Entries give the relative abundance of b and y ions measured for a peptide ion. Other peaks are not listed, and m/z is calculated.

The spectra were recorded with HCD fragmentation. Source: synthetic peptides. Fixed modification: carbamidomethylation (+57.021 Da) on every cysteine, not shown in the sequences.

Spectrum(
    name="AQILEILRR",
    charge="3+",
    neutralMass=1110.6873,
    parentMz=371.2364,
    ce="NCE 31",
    mz_values=[175.119, 200.103, 222.656, 279.198, 331.220, 343.719, 400.261, 444.304, 456.803, 520.832, 557.388, 686.431, 799.515],
    intensity_values=[36.0, 25.0, 2.0, 25.0, 3.0, 19.0, 74.0, 7.0, 100.0, 11.0, 7.0, 13.0, 8.0],
    assignment=["y1", "b2", "y3++", "y4++", "y2", "y5++", "y6++", "y3", "y7++", "y8++", "y4", "y5", "y6"]
)

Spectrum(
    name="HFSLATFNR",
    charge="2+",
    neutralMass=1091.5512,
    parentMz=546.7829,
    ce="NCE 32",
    mz_values=[175.119, 285.135, 289.162, 372.167, 436.230, 485.251, 537.278, 556.288, 608.315, 657.336, 721.399, 808.431, 955.500],
    intensity_values=[8.0, 98.0, 2.0, 7.0, 3.0, 2.0, 9.0, 3.0, 16.0, 1.0, 15.0, 100.0, 54.0],
    assignment=["y1", "b2", "y2", "b3", "y3", "b4", "y4", "b5", "y5", "b6", "y6", "y7", "y8"]
)

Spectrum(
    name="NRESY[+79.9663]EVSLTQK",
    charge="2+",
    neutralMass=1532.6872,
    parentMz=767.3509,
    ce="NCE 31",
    mz_values=[147.113, 271.151, 275.171, 376.219, 400.194, 430.153, 479.687, 487.226, 489.303, 523.203, 576.335, 630.269, 675.404, 710.329, 730.256, 804.446, 859.298, 958.367, 1045.399, 1047.476, 1134.508, 1158.483, 1259.530, 1263.550, 1387.589],
    intensity_values=[49.0, 23.0, 50.0, 100.0, 15.0, 7.0, 9.0, 3.0, 24.0, 24.0, 41.0, 20.0, 9.0, 13.0, 8.0, 6.0, 48.0, 65.0, 52.0, 3.0, 13.0, 46.0, 24.0, 7.0, 26.0],
    assignment=["y1", "b2", "y2", "y3", "b3", "b6++", "b7++", "b4", "y4", "b8++", "y5", "b10++", "y6", "y11++", "b5", "y7", "b6", "b7", "b8", "y8", "y9", "b9", "b10", "y10", "b11"]
)

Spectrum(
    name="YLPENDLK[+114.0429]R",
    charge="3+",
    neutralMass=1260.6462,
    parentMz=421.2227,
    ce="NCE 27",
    mz_values=[175.119, 265.674, 277.155, 417.257, 444.730, 493.257, 530.341, 549.799, 645.368, 759.411, 888.453],
    intensity_values=[5.0, 1.0, 12.0, 9.0, 1.0, 100.0, 9.0, 2.0, 9.0, 35.0, 25.0],
    assignment=["y1", "y3++", "b2", "y2", "y6++", "y7++", "y3", "y8++", "y4", "y5", "y6"]
)

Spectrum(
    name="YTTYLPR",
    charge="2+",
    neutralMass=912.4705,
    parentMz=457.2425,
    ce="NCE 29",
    mz_values=[175.119, 265.118, 272.172, 274.663, 325.187, 366.166, 385.256, 548.319, 649.367, 750.414],
    intensity_values=[10.0, 17.0, 17.0, 2.0, 1.0, 1.0, 21.0, 38.0, 100.0, 37.0],
    assignment=["y1", "b2", "y2", "y4++", "y5++", "b3", "y3", "y4", "y5", "y6"]
)

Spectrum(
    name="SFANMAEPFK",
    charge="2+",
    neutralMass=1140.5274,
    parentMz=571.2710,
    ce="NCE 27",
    mz_values=[147.113, 235.108, 294.181, 306.145, 391.234, 418.702, 420.188, 454.221, 520.277, 527.755, 551.228, 591.314, 622.265, 722.354, 751.308, 836.397, 907.434],
    intensity_values=[6.0, 53.0, 3.0, 14.0, 41.0, 1.0, 6.0, 2.0, 12.0, 4.0, 5.0, 35.0, 1.0, 23.0, 1.0, 42.0, 100.0],
    assignment=["y1", "b2", "y2", "b3", "y3", "y7++", "b4", "y8++", "y4", "y9++", "b5", "y5", "b6", "y6", "b7", "y7", "y8"]
)

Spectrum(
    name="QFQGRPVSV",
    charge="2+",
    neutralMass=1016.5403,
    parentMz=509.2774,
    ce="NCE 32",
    mz_values=[118.086, 205.118, 276.134, 401.239, 404.193, 450.738, 557.341, 614.362, 617.315, 742.421, 813.437, 889.489, 900.469],
    intensity_values=[20.0, 40.0, 13.0, 10.0, 3.0, 31.0, 2.0, 96.0, 2.0, 100.0, 4.0, 20.0, 3.0],
    assignment=["y1", "y2", "b2", "y4", "b3", "b8++", "y5", "y6", "b5", "y7", "b7", "y8", "b8"]
)

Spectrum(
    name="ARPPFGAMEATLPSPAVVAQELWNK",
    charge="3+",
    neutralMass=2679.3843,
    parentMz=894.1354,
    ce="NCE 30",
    mz_values=[147.113, 228.146, 261.156, 447.235, 479.234, 514.753, 560.319, 565.277, 621.819, 626.341, 627.846, 670.345, 671.362, 689.362, 697.378, 713.861, 719.888, 776.430, 797.906, 817.420, 828.419, 847.440, 888.457, 957.461, 987.526, 1028.498, 1086.594, 1129.546, 1157.631, 1242.630, 1254.684, 1341.716, 1426.715, 1438.769],
    intensity_values=[3.0, 10.0, 12.0, 17.0, 19.0, 24.0, 8.0, 29.0, 31.0, 3.0, 50.0, 3.0, 8.0, 11.0, 10.0, 2.0, 32.0, 4.0, 4.0, 15.0, 16.0, 4.0, 42.0, 17.0, 33.0, 12.0, 22.0, 36.0, 9.0, 85.0, 43.0, 13.0, 14.0, 100.0],
    assignment=["y1", "b2", "y2", "y3", "b9++", "b10++", "y4", "b11++", "b12++", "b6", "y11++", "b13++", "y12++", "y5", "b7", "b14++", "y13++", "y14++", "b16++", "y6", "b8", "b17++", "y7", "b9", "y8", "b10", "y9", "b11", "y10", "b12", "y11", "y12", "b14", "y13"]
)